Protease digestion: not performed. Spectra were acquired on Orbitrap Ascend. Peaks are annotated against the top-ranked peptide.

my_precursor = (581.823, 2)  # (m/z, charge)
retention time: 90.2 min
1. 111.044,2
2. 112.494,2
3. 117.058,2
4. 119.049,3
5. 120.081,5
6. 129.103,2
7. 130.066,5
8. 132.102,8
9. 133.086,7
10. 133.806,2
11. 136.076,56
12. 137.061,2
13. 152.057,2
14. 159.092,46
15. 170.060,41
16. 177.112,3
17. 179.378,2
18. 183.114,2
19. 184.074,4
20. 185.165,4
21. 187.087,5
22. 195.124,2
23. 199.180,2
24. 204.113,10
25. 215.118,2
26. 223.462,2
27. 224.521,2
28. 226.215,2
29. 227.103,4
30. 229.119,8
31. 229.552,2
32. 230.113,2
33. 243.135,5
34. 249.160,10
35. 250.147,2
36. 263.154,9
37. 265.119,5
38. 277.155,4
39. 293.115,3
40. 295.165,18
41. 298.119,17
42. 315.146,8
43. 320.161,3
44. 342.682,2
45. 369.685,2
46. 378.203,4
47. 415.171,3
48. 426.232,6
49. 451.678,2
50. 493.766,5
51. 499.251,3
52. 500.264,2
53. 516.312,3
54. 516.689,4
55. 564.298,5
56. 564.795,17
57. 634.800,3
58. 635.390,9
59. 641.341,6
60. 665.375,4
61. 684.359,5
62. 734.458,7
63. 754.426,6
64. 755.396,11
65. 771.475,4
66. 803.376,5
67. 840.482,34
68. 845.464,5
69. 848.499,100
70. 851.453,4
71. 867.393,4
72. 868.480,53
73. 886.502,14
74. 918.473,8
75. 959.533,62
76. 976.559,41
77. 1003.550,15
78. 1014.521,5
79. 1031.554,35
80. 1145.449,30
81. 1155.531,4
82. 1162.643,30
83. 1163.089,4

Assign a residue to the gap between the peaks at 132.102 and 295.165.
The peaks are 163.063 apart, matching tyrosine (Y) with residue mass 163.063.

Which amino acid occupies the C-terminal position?
That is leucine or isoleucine (L/I).

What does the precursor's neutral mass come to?
With 1.00728 as the proton mass, (m/z − 1.00728) × 2 = 1161.631 Da.

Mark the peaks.
ion	m/z
y1	132.10
y2	295.17
y5	635.39
y6	734.46
y7	848.50
y8	976.56
b2	315.15
b5	684.36
b5^2	342.68
b6	755.40
b6^2	378.20
b7	868.48
b8	1031.55
y2-H2O	277.16
y8-NH3	959.53
b2-NH3	298.12
b6-NH3^2	369.69
b7-NH3	851.45
b7-NH3^2	426.23
b8-NH3	1014.52
a7	840.48
a8	1003.55
prec	1162.64
Imm-Y	136.08
Imm-W	159.09

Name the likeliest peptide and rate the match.
1. WQNVRALYI: firm, 99%

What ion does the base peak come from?
The identity of the m/z 848.499 peak is y7: the last 7 residues (NVRALYI), charge 1+.

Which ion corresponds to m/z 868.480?
At m/z 868.480 the ion is b7, which denotes the first 7 residues (WQNVRAL), charge 1+.

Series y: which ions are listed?
y1, y2, y5, y6, y7 and y8.

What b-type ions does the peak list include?
b2, b5, b6, b7 and b8.